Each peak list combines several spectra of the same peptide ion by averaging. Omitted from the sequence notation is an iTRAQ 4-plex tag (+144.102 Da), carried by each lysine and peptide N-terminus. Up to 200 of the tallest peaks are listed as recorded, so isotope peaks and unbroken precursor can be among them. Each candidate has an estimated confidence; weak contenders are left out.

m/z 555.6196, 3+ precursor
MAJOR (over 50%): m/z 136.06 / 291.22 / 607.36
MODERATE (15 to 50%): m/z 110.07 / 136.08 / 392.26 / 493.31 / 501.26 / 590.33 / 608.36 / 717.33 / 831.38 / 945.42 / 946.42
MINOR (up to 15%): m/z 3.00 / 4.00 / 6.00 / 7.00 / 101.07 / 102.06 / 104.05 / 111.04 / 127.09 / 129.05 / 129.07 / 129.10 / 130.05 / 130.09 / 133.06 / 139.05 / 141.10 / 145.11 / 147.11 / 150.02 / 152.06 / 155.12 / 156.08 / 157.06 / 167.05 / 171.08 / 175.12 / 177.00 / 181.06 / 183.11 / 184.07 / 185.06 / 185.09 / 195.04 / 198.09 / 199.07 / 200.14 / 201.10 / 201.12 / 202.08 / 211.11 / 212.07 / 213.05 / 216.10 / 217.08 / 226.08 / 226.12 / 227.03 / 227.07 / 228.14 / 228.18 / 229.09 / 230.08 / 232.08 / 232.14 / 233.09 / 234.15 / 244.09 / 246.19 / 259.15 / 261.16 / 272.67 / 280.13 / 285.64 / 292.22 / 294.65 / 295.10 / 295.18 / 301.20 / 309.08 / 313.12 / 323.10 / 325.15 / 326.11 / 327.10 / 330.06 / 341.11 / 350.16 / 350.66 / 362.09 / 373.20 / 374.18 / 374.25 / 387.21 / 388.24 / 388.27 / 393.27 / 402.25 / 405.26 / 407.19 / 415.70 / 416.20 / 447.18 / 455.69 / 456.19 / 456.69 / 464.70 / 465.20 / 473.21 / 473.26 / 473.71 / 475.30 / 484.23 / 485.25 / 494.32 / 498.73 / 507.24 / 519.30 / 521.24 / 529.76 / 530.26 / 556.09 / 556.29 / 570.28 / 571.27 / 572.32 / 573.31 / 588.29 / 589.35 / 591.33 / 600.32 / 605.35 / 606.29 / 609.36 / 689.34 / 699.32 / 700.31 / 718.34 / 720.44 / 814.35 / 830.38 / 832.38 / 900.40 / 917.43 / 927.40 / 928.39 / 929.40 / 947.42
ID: NQNSENNINTTK (0.99)
Elemental formula: C61[13C]6H113N21[15N]2O26
Calculated monoisotopic mass: 1663.8369 Da
Identified fragments: 291.22 (y1) | 392.26 (y2) | 493.31 (y3) | 607.36 (y4) | 720.44 (y5) | 259.15 (b1) | 387.21 (b2) | 501.26 (b3) | 588.29 (b4) | 717.33 (b5) | 831.38 (b6) | 945.42 (b7) | 374.25 (y2-H2O) | 475.30 (y3-H2O) | 589.35 (y4-H2O) | 590.33 (y4-NH3) | 295.18 (y4-H2O++) | 484.23 (b3-NH3) | 570.28 (b4-H2O) | 699.32 (b5-H2O) | 700.31 (b5-NH3) | 814.35 (b6-NH3) | 927.40 (b7-H2O) | 928.39 (b7-NH3) | 473.26 (a3) | 689.34 (a5) | 917.43 (a7) | 184.07 (internal NS-H2O) | 198.09 (internal NT-H2O) | 199.07 (internal SE-H2O) | 200.14 (internal NI-CO) | 201.10 (internal NN-CO) | 202.08 (internal NS) | 216.10 (internal NT) | 217.08 (internal SE) | 226.08 (internal EN-H2O) | 228.14 (internal NI) | 229.09 (internal NN) | 244.09 (internal EN) | 101.07 (imm. Q) | 102.06 (imm. E) | 145.11 (tag ion) | 292.22 (y1 isotope) | 393.27 (y2 isotope) | 494.32 (y3 isotope) | 571.27 (b4-H2O isotope) | 591.33 (y4-NH3 isotope) | 608.36 (y4 isotope) | 609.36 (y4 2nd isotope) | 718.34 (b5 isotope) | 832.38 (b6 isotope) | 929.40 (b7-NH3 isotope) | 946.42 (b7 isotope) | 947.42 (b7 2nd isotope)

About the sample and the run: Organism: Plasmodium falciparum. The spectra were recorded with HCD fragmentation.